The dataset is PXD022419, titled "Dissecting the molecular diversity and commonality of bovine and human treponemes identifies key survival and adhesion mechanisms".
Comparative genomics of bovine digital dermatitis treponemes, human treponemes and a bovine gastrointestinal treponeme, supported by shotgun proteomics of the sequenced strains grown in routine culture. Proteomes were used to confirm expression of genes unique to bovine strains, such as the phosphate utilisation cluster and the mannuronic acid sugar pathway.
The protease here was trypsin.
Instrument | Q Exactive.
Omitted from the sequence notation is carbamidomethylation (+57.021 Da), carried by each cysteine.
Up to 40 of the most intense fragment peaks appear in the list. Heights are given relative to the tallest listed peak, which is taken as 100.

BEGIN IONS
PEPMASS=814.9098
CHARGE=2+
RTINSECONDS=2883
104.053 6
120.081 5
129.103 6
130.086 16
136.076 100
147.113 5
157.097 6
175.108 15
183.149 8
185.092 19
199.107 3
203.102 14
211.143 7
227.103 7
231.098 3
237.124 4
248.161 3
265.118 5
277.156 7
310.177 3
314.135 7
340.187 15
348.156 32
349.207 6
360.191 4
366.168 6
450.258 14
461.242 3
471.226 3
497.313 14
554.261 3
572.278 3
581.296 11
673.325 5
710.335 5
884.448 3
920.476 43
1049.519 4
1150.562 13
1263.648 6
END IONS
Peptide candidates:
* TTYLTEPLEMTTTK | near certain, 99%
Modified residues: none
Precursor mass error: +2.2 ppm
Intensity explained: 90%
Bonds covered: 11 of 13
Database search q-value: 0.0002
Neutral mass: 1627.805 Da
Order not shown by the fragments: P7-L8
Identified fragments: 147.11 y1, 248.16 y2, 349.21 y3, 450.26 y4, 581.30 y5, 710.34 y6, 920.48 y8, 1049.52 y9, 1150.56 y10, 1263.65 y11, 203.10 b2, 366.17 b3, 129.10 y1-H2O, 130.09 y1-NH3, 185.09 b2-H2O, 348.16 b3-H2O, 461.24 b4-H2O, 175.11 a2, 183.15 internal-PL-CO, 199.11 internal-EP-CO, 211.14 internal-PL, 227.10 internal-EP, 231.10 internal-TE, 237.12 internal-TY-CO, 265.12 internal-TY, 277.16 internal-YL, 340.19 internal-EPL, 471.23 internal-PLEM, 572.28 internal-PLEMT, 673.33 internal-PLEMTT, 104.05 immonium M, 136.08 immonium Y